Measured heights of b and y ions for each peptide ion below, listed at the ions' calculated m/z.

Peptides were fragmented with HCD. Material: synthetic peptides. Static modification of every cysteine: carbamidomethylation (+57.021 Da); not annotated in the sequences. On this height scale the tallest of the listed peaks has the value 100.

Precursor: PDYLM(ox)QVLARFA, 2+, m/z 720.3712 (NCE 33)
213.087=100 <b2>
237.123=6 <y2>
376.150=86 <b3>
393.224=26 <y3>
464.262=39 <y4>
476.258=3 <y8^2>
489.234=14 <b4>
577.346=55 <y5>
602.313=11 <b10^2>
614.331=2 <y10^2>
636.270=8 <b5>
675.847=2 <b11^2>
676.414=34 <y6>
764.328=8 <b6>
804.473=56 <y7>
863.397=10 <b7>
951.508=44 <y8>
976.481=6 <b8>
1064.592=20 <y9>
1227.655=11 <y10>
1342.682=11 <y11>

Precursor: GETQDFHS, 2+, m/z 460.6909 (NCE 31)
106.050=7 <y1>
187.071=99 <b2>
243.109=100 <y2>
288.119=16 <b3>
390.177=48 <y3>
505.204=82 <y4>
633.263=26 <y5>
734.310=65 <y6>

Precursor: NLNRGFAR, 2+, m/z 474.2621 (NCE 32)
175.119=100 <y1>
228.134=30 <b2>
246.156=13 <y2>
303.677=6 <y5^2>
342.177=5 <b3>
360.699=12 <y6^2>
393.224=6 <y3>
417.241=11 <y7^2>
450.246=57 <y4>
498.278=12 <b4>
555.300=5 <b5>
702.368=25 <b6>
720.390=5 <y6>
773.405=61 <b7>

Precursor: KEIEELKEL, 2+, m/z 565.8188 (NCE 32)
132.102=25 <y1>
258.145=13 <b2>
261.145=11 <y2>
371.229=25 <b3>
389.239=31 <y3>
435.750=4 <b7^2>
500.271=64 <b4>
502.324=15 <y4>
629.314=40 <b5>
631.366=4 <y5>
742.398=100 <b6>
760.409=18 <y6>
870.493=31 <b7>
873.493=25 <y7>
999.536=7 <b8>
1002.535=22 <y8>

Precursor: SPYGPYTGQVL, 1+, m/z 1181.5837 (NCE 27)
517.298=15 <y5>
665.293=43 <b6>
766.341=34 <b7>
777.414=54 <y7>
823.362=24 <b8>
834.436=49 <y8>
951.421=71 <b9>
997.499=18 <y9>
1050.489=100 <b10>
1094.552=15 <y10>

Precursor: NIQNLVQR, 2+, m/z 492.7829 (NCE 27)
175.119=8 <y1>
228.134=21 <b2>
303.178=10 <y2>
356.193=8 <b3>
379.219=6 <y6^2>
402.246=14 <y3>
435.761=4 <y7^2>
470.236=2 <b4>
515.330=8 <y4>
583.320=5 <b5>
629.373=40 <y5>
757.432=100 <y6>

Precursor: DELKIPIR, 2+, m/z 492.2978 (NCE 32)
175.119=18 <y1>
245.077=67 <b2>
313.721=8 <y5^2>
358.161=11 <b3>
370.263=16 <y6^2>
385.256=100 <y3>
434.784=8 <y7^2>
486.256=4 <b4>
498.340=92 <y4>
599.340=15 <b5>
626.435=81 <y5>
739.519=36 <y6>

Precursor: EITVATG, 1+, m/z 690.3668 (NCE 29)
177.087=11 <y2>
243.134=25 <b2>
248.124=22 <y3>
344.182=97 <b3>
347.193=22 <y4>
443.250=72 <b4>
448.240=25 <y5>
514.287=94 <b5>
615.335=100 <b6>